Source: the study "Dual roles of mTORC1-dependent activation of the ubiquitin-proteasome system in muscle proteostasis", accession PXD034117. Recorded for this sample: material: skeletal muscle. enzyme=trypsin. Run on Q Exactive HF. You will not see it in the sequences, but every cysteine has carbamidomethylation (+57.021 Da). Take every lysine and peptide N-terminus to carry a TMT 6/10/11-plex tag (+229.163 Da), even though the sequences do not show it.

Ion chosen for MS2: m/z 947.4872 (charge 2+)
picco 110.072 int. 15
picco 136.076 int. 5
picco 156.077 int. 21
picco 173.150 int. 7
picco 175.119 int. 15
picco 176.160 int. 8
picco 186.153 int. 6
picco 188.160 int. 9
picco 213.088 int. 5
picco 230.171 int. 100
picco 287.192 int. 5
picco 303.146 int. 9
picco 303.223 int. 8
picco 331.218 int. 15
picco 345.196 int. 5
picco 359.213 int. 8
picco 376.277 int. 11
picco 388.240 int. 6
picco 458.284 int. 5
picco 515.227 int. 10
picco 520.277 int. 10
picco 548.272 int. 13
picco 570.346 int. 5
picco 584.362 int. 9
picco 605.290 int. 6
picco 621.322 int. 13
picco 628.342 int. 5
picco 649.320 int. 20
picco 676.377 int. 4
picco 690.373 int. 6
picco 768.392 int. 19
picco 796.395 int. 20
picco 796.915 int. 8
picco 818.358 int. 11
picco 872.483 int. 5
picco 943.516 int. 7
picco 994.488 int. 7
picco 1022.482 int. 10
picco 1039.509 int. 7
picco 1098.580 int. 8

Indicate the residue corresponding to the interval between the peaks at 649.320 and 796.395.
The gap comes to 147.075. The residue that fits is phenylalanine (F), residue mass 147.068.

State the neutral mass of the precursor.
1892.960 Da, which is the difference m/z − 1.00728 multiplied by 2.

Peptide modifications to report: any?
No, none.

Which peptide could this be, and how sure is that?
TGCTFPEKPDFH (99%)

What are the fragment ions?
mz,ion
230.171,cleaved tag
156.077,y1
649.320,b4
796.395,b5
768.392,a5
110.072,imm. H
331.218,b1
621.322,a4
548.272,b3
1022.482,b7
515.227,y4
520.277,a3
584.362,int PEK
303.146,y2
303.223,a1
1098.580,y7
994.488,a7
943.516,int PEKPDF
690.373,b8^2
388.240,b2
570.346,int KPD
872.483,y5

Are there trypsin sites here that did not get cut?
None.

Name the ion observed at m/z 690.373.
The m/z 690.373 peak is b8^2, meaning the first 8 residues (TGCTFPEK), charge 2+.

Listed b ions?
b1, b2, b3, b4, b5, b7 and b8.